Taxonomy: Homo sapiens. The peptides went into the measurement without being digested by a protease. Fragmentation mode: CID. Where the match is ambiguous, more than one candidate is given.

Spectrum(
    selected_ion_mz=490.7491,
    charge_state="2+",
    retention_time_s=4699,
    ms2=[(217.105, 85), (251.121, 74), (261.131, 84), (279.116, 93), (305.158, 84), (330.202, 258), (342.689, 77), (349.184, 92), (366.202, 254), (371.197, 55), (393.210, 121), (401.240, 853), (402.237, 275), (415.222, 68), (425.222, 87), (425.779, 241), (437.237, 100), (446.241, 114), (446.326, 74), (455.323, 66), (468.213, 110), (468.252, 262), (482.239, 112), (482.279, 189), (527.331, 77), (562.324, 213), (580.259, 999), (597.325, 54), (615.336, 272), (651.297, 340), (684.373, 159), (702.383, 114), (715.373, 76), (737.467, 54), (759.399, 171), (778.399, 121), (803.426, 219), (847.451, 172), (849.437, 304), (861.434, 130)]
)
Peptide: FMPGFAPLT (98%)
PTMs: none
Molecular formula: C48H69N9O11S
Calculated monoisotopic mass: 979.4837 Da
Matched intensity: 43%
Backbone bonds with an ion: 4 of 8
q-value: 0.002
Observed mass: 979.484 Da
Residues the ladder does not order: F1-M2, P3-F5, P7-L8
Fragment annotation: 251.121 is a2, 279.116 is b2, 330.202 is y3, 401.240 is y4, 482.239 is precursor-NH3++, 580.259 is b5, 651.297 is b6, 684.373 is y7-H2O, 702.383 is y7, 861.434 is b8